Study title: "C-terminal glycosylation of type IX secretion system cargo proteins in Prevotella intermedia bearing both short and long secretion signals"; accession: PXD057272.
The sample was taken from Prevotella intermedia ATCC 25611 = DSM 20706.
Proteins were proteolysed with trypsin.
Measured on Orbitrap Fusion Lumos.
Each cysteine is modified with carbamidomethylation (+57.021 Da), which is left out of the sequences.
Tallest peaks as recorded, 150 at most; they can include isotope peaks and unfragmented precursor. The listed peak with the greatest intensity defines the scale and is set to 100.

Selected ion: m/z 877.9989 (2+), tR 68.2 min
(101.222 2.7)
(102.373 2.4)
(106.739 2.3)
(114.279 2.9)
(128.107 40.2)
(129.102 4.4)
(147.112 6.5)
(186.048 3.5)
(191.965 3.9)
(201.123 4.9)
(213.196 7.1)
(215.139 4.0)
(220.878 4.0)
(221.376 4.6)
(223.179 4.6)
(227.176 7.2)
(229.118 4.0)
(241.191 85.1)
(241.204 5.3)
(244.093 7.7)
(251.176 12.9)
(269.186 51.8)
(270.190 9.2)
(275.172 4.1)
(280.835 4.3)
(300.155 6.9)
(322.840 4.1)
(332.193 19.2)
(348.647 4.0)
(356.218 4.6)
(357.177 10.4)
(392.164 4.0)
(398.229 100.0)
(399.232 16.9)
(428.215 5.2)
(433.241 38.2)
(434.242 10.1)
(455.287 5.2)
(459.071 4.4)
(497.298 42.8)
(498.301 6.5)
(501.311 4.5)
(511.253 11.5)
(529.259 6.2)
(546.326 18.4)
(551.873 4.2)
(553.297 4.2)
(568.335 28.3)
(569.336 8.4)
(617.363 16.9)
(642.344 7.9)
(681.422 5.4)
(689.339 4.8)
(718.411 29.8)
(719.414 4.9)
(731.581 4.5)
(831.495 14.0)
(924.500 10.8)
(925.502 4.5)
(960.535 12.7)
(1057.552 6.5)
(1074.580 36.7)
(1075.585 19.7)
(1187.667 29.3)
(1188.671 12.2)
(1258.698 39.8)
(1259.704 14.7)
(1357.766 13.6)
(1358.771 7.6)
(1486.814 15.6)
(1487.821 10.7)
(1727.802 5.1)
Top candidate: (ac)-IIEVAINEITAITGQK [good, 85%]
Elemental formula: C78H135N19O26 | Calculated monoisotopic mass: 1753.9826 Da | Error: +0.4 ppm | Cleavages seen: 14 of 15 | From protein: Large ribosomal subunit protein uL5 (rplE, A0A0H5B2S4) | Protein positions: 51-66 | Organism: Prevotella intermedia | Measured neutral mass: 1753.983 Da | Order taken from the database: I1-I2
Fragment assignments: a1 128.107, y1-H2O 129.102, y1 147.112, internal-EV-CO 201.123, internal-IT 215.139, internal-EV 229.118, a2 241.191, internal-NE 244.093, b2-H2O 251.176, b2 269.186, b2 isotope 270.190, y2 275.172, internal-EVA 300.155, y3 332.193, internal-INE 357.177, b3 398.229, b3 isotope 399.232, internal-AINE 428.215, y4 433.241, y4 isotope 434.242, b4 497.298, b4 isotope 498.301, y5 546.326, b5 568.335, b5 isotope 569.336, y6 617.363, b6 681.422, y7 718.411, y7 isotope 719.414, y8 831.495, b8 924.500, b8 isotope 925.502, y9 960.535, y10-NH3 1057.552, y10 1074.580, y10 isotope 1075.585, y11 1187.667, y11 isotope 1188.671, y12 1258.698, y12 isotope 1259.704, y13 1357.766, y13 isotope 1358.771, y14 1486.814, y14 isotope 1487.821